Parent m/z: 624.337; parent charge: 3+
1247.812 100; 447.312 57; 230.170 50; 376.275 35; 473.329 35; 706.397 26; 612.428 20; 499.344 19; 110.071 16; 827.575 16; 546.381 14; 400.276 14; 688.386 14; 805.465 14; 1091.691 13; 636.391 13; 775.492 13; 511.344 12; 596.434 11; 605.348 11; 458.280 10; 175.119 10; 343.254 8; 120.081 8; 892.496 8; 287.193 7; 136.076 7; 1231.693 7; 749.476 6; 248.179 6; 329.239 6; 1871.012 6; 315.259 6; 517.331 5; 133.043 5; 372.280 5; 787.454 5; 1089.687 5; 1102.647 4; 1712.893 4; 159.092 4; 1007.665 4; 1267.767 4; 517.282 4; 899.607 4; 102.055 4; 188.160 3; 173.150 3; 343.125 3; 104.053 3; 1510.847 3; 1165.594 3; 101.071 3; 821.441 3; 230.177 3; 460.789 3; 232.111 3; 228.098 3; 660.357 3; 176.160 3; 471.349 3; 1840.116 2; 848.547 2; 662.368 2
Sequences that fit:
1. (+229.16)-VEFTVSGTDC(+57.02)VAK(+229.16) | 99%
Modified residues: a TMT 6/10/11-plex tag on the N-terminus, carbamidomethylation on C10 and a TMT 6/10/11-plex tag on K13; Formula: C76[13C]8H137N17[15N]2O26S; Matched intensity: 39%; Bonds covered: 11 of 12; Protein match: Alpha-2-HS-glycoprotein (AHSG, P02765); Location: 199-211; Taxon: Homo sapiens; Measured neutral mass: 1869.989 Da
Matched peaks: 102.06: Imm-E, 120.08: Imm-F, 133.04: Imm-C(cam), 230.17: whole tag, 329.24: b1, 376.28: y1, 447.31: y2, 458.28: b2, 546.38: y3, 605.35: b3, 688.39: b4-18, 706.40: b4, 787.45: b5-18, 805.47: b5, 821.44: y5, 892.50: b6, 1165.59: b9

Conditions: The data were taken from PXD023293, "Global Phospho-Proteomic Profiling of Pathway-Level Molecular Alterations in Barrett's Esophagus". Sampled organism(s): Homo sapiens. Conditions of this sample: material: esophageal biopsy; multiplexed: Barrett's esophagus, paired adjacent normal and non-Barrett's control biopsies. The proteins underwent trypsin digestion. Mass spectrometer: Q Exactive HF-X. Peaks come from MaxQuant's processed lists, in which most multiply charged fragments are given as 1+.